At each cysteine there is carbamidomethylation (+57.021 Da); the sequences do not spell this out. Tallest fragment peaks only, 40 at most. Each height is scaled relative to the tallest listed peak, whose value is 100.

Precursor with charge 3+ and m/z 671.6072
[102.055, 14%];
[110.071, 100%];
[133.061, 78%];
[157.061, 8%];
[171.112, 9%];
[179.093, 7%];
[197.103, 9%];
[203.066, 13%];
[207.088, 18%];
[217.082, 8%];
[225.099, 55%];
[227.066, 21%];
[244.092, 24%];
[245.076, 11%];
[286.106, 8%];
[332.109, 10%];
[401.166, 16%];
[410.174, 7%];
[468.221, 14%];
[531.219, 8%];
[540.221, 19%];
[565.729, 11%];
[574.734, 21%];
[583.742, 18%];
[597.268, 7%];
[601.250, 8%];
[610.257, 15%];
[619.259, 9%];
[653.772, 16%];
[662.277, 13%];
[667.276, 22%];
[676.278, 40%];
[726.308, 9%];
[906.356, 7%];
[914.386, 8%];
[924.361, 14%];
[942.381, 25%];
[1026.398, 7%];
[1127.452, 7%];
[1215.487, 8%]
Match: HSTAAEESEHSANPTSDEN
How sure: very strong
Mods: none
Intensity explained: 79%
Stretches of unproven order: H1-S2, T3-A5, S8-E9, P14-E18
Assignments: Imm-H at 110.071; y1 at 133.061; b2 at 225.099; b13^2 at 676.278; b9 at 942.381; y2-18 at 244.092; b13-18^2 at 667.276; b11-18^2 at 574.734; b10^2 at 540.221; b2-18 at 207.088; b11^2 at 583.742; int(AAEE) at 401.166; b12-18^2 at 610.257; Imm-E at 102.055; b5 at 468.221; int(SD) at 203.066; y2-17 at 245.076; int(SDE) at 332.109; b12^2 at 619.259; b7 at 726.308; a2 at 197.103; a9 at 914.386; b10-18^2 at 531.219; int(ES) at 217.082; b6 at 597.268

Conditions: Sample conditions: run type: standard. Fragmentation = HCD. Origin: chemical peptide synthesis.